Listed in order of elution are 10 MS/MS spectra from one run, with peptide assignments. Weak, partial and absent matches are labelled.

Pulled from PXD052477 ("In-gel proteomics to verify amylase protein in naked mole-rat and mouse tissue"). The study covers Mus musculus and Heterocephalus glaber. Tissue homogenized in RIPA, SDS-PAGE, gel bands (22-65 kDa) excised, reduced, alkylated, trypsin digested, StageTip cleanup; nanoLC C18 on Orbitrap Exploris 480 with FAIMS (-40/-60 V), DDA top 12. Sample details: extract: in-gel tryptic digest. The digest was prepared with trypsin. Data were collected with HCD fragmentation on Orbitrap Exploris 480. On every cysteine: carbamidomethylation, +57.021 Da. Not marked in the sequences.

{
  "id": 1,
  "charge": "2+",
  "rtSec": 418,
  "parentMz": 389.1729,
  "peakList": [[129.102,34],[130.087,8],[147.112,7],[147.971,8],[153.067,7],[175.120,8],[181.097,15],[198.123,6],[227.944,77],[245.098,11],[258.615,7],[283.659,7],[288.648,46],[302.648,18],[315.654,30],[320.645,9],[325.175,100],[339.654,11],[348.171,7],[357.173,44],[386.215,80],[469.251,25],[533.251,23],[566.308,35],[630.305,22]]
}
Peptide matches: unidentified
Neutral mass: 776.331 Da

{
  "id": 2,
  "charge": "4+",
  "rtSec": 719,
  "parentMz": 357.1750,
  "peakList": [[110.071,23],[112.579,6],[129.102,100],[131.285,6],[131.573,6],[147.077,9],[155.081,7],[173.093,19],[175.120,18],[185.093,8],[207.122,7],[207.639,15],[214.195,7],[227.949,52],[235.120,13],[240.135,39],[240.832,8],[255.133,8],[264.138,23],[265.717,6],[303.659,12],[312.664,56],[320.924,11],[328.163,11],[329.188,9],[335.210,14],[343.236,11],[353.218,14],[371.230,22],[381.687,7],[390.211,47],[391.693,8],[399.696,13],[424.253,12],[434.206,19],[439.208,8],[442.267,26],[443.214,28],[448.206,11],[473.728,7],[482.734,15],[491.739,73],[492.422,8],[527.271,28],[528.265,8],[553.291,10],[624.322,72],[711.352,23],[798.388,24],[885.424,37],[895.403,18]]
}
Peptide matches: unassigned
Neutral mass: 1424.671 Da

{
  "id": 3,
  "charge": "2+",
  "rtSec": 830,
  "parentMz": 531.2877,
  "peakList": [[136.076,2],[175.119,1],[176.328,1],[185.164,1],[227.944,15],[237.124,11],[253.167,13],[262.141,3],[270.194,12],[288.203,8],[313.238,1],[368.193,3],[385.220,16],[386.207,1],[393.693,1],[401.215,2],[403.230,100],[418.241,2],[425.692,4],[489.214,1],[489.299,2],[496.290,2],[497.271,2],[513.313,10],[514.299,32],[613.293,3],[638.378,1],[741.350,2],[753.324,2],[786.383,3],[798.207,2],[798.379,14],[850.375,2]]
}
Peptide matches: unidentified
Neutral mass: 1060.561 Da

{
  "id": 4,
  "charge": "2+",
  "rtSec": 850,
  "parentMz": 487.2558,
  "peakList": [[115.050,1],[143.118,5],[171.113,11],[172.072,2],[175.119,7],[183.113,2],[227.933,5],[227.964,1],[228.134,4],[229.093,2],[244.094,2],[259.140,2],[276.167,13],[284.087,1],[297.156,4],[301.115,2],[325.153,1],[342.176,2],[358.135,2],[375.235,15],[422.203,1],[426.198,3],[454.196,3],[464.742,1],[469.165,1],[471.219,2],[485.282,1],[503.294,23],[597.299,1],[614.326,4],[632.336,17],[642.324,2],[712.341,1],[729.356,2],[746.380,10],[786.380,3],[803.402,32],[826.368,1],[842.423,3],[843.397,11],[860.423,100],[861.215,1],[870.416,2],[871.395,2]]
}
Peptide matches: not identified
Neutral mass: 972.497 Da

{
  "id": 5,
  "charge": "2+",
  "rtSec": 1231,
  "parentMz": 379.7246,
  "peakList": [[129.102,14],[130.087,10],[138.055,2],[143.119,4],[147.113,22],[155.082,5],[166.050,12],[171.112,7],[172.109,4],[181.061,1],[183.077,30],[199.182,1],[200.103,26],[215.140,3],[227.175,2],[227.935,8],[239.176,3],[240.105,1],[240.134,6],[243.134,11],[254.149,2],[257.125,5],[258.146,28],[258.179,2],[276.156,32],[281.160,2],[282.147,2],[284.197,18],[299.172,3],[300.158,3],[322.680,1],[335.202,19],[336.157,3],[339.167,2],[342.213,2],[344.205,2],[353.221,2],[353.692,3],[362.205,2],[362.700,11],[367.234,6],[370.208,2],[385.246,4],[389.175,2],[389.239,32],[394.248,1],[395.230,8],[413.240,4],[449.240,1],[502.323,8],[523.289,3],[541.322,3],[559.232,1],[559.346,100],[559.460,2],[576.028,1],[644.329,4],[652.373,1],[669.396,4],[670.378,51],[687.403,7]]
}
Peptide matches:
1. AQGLLEK, fairly high
Elemental formula: C33H59N9O11 | Matched intensity: 80% | Neutral mass: 757.435 Da
Peak identities: 147.113 -> y1 | 276.156 -> y2 | 389.239 -> y3 | 502.323 -> y4 | 559.346 -> y5 | 687.403 -> y6 | 344.205 -> y6(2+) | 200.103 -> b2 | 257.125 -> b3 | 370.208 -> b4 | 129.102 -> y1-H2O | 130.087 -> y1-NH3 | 258.146 -> y2-H2O | 669.396 -> y6-H2O | 670.378 -> y6-NH3 | 335.202 -> y6-H2O(2+) | 183.077 -> b2-NH3 | 172.109 -> a2 | 342.213 -> a4 | 143.119 -> int(GL-CO) | 171.112 -> int(GL) | 199.182 -> int(LL-CO) | 215.140 -> int(LE-CO) | 227.175 -> int(LL) | 243.134 -> int(LE) | 284.197 -> int(GLL) | 299.172 -> int(QGL) | 413.240 -> int(GLLE)

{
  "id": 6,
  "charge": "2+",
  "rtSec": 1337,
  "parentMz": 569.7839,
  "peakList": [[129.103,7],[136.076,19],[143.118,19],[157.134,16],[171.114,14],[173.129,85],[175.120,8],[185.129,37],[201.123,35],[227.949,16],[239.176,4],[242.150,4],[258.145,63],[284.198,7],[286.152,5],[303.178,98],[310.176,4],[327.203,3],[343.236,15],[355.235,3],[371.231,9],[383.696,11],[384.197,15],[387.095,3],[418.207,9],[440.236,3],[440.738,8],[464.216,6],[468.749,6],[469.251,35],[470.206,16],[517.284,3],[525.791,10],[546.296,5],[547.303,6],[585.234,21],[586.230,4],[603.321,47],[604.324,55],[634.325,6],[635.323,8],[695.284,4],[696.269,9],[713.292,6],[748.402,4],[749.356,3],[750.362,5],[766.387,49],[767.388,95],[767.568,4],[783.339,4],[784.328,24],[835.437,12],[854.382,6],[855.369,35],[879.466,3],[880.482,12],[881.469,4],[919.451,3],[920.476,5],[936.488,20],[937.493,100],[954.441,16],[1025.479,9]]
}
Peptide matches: unidentified
Neutral mass: 1137.553 Da
A peptide near this m/z would explain some peaks: SLGLYGKDQR (2+, m/z 568.81): 175.120 -> y1 | 201.123 -> b2 | 258.145 -> b3 | 303.178 -> y2 | 371.231 -> b4 | 418.207 -> y3 | 546.296 -> y4 | 603.321 -> y5 | 766.387 -> y6 | 879.466 -> y7 | 936.488 -> y8

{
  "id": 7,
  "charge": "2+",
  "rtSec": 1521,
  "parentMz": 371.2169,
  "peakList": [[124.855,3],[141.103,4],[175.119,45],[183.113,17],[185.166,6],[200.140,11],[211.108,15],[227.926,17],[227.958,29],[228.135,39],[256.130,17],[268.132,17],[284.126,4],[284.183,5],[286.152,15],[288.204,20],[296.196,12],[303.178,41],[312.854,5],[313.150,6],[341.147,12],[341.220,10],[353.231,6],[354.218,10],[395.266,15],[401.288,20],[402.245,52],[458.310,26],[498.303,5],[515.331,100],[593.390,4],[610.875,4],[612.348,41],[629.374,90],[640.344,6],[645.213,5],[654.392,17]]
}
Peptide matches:
1. GPEGLLR, low
Neutral mass: 740.419 Da
Peak identities: 175.119 -> y1 | 288.204 -> y2 | 401.288 -> y3 | 458.310 -> y4 | 284.126 -> b3 | 341.147 -> b4 | 256.130 -> a3 | 313.150 -> a4

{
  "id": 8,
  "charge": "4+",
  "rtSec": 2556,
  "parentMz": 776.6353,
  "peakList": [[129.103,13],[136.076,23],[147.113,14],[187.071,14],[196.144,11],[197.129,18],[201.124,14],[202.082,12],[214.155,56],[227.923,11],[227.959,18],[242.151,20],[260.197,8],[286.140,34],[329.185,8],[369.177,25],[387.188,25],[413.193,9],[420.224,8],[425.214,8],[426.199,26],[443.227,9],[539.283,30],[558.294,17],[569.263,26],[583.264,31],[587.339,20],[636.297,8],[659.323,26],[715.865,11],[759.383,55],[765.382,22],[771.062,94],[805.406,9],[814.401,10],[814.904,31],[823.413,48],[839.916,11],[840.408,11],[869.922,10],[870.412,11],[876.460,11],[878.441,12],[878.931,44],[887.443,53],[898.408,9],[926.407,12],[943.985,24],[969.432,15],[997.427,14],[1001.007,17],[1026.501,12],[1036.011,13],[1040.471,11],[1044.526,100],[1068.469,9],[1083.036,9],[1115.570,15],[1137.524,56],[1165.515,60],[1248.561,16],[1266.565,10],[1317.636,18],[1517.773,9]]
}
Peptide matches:
1. FQHVIETPKPGEWELSGYEAAM[Oxidation]PITEK, low
Neutral mass: 3102.512 Da
Peak identities: 147.113 -> y1 | 587.339 -> y5 | 805.406 -> y7 | 413.193 -> b3 | 839.916 -> b14(2+) | 129.103 -> y1-H2O | 887.443 -> b15-H2O(2+) | 136.076 -> imm(Y)

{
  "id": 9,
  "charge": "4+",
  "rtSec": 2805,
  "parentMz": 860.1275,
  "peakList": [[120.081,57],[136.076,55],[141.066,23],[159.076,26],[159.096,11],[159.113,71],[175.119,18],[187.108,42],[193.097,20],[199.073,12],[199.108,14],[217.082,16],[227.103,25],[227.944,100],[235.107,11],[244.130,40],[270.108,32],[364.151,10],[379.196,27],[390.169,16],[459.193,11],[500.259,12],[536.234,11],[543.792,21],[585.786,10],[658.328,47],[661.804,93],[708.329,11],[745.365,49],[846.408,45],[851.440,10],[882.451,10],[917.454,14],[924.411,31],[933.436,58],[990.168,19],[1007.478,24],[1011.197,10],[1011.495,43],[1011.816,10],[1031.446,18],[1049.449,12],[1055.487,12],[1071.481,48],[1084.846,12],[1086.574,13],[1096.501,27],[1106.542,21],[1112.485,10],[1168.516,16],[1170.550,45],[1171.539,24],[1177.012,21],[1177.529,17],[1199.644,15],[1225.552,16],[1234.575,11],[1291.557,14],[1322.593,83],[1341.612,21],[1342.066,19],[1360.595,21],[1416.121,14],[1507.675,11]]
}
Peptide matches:
1. GTESSFFTDIEDSGSHTFGIPEYSTSGTTSHR, fairly high
Elemental formula: C147H213N39O57 | Matched intensity: 49% | Neutral mass: 3436.481 Da
Peak identities: 175.119 -> y1 | 500.259 -> y4 | 658.328 -> y6 | 745.365 -> y7 | 846.408 -> y8 | 933.436 -> y9 | 1096.501 -> y10 | 1225.552 -> y11 | 1322.593 -> y12 | 661.804 -> y12(2+) | 1112.485 -> y21(2+) | 1177.012 -> y22(2+) | 1341.612 -> y25(2+) | 159.076 -> b2 | 1168.516 -> y22-NH3(2+) | 141.066 -> b2-H2O | 270.108 -> b3-H2O | 1049.449 -> b20-H2O(2+) | 199.073 -> int(ES-H2O) | 199.108 -> int(PE-CO) | 217.082 -> int(ES) | 227.103 -> int(PE) | 235.107 -> int(SF) | 364.151 -> int(FTD) | 390.169 -> int(PEY) | 120.081 -> imm(F) | 136.076 -> imm(Y)
Another precursor seems to contribute: SVGYPCLLRPSYVLSGSAM[Oxidation]NVVFSEEEM[Oxidation]KR (4+, m/z 860.17): 187.108 -> b2 | 244.130 -> b3 | 924.411 -> y7 | 1071.481 -> y8 | 1170.550 -> y9

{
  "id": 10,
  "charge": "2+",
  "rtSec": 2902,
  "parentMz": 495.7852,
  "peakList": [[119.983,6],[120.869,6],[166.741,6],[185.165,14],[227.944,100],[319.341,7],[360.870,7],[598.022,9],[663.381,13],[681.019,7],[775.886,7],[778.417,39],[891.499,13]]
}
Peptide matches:
1. VLDLDLFR, fairly high
Elemental formula: C46H75N11O13 | Matched intensity: 34% | Neutral mass: 989.556 Da
Peak identities: 663.381 -> y5 | 778.417 -> y6 | 891.499 -> y7 | 185.165 -> a2